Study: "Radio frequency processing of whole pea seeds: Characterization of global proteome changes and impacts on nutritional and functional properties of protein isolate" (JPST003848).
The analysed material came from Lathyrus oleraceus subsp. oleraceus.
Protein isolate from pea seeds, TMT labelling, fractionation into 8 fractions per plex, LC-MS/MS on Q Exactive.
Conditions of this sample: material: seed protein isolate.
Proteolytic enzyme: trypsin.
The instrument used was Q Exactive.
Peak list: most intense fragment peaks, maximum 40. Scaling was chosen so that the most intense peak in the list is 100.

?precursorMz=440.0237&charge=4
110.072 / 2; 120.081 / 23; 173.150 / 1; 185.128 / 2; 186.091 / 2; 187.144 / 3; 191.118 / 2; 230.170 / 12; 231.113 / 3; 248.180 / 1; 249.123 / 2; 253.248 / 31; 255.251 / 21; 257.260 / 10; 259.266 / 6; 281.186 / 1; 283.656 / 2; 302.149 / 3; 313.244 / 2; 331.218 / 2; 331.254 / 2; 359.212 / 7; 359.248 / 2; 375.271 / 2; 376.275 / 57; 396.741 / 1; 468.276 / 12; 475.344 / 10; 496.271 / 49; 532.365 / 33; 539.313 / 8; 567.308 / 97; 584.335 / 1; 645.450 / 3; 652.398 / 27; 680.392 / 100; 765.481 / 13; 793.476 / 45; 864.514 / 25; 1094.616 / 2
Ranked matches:
- (tmt)-EHALLAFTLGVK(tmt) 99%
PTMs: a TMT 6/10/11-plex tag on the N-terminus and a TMT 6/10/11-plex tag on K12
Molecular formula: C77[13C]8H139N17[15N]2O20
Calculated monoisotopic mass: 1756.0653 Da
Precursor mass error: +0.2 ppm
Matched intensity: 86%
Backbone bonds with an ion: 10 of 11
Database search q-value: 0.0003
Neutral mass: 1756.066 Da
Order taken from the database: F7-T8
Matched peaks:
| m/z | ion |
|---|---|
| 376.275 | y1 +K(tmt) |
| 475.344 | y2 +V |
| 532.365 | y3 +G |
| 645.450 | y4 +L |
| 359.212 | b1 +(tmt)-E |
| 496.271 | b2 +H |
| 567.308 | b3 +A |
| 680.392 | b4 +L |
| 793.476 | b5 +L |
| 864.514 | b6 +A |
| 359.248 | y1-NH3 |
| 1094.616 | b8-H2O |
| 331.218 | a1 |
| 468.276 | a2 |
| 539.313 | a3 |
| 652.398 | a4 |
| 765.481 | a5 |
| 185.128 | internal-AL |
| 231.113 | internal-FT-H2O |
| 249.123 | internal-FT |
| 110.072 | immonium H |
| 120.081 | immonium F |
| 230.170 | intact tag |